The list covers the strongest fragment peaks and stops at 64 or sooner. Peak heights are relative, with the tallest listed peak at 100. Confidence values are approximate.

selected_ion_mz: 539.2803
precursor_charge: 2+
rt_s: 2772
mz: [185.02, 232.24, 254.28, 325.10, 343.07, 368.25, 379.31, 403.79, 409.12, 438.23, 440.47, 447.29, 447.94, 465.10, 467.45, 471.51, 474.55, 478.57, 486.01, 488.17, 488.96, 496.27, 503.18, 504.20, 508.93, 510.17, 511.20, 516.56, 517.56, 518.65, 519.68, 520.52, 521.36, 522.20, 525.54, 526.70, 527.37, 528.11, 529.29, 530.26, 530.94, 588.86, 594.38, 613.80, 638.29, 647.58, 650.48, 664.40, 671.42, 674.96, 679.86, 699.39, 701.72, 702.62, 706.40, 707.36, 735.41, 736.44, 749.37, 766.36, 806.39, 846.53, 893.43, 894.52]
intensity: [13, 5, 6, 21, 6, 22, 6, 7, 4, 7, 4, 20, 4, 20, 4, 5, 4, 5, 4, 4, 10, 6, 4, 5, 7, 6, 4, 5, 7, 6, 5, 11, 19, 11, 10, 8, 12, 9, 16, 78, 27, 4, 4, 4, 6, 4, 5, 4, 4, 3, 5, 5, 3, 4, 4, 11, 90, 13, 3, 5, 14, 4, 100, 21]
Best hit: AISAPQMFGR
Match probability: 99%
Runners-up: none close
Modifications: none
Molecular formula: C47H76N14O13S
Explained intensity: 57%
Bond coverage: 6 of 9
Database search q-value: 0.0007
Precursor neutral mass: 1076.546 Da
Order not fixed by the main ion series: A1-I2, Q6-M7, G9-R10
Peaks accounted for: 185.02 -> b2, 232.24 -> y2, 254.28 -> b3-H2O, 325.10 -> b4-H2O, 343.07 -> b4, 368.25 -> y6(2+), 379.31 -> y3, 447.29 -> y8(2+), 530.26 -> parent-H2O(2+), 638.29 -> y5, 699.39 -> b7, 735.41 -> y6, 736.44 -> y6+i, 806.39 -> y7, 846.53 -> b8, 893.43 -> y8, 894.52 -> y8+i

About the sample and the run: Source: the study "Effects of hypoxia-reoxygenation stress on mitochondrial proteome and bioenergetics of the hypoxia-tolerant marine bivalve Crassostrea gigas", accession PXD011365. Biological source: Magallana gigas. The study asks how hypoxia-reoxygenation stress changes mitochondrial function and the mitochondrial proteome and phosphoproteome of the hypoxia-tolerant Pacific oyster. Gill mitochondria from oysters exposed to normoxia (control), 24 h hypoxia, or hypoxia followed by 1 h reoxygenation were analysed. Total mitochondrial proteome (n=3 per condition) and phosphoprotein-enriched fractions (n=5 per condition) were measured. Experimental condition: material: gill mitochondria. Proteins were proteolysed with trypsin. These are CID spectra. Fragment tolerance: 0.5 m/z.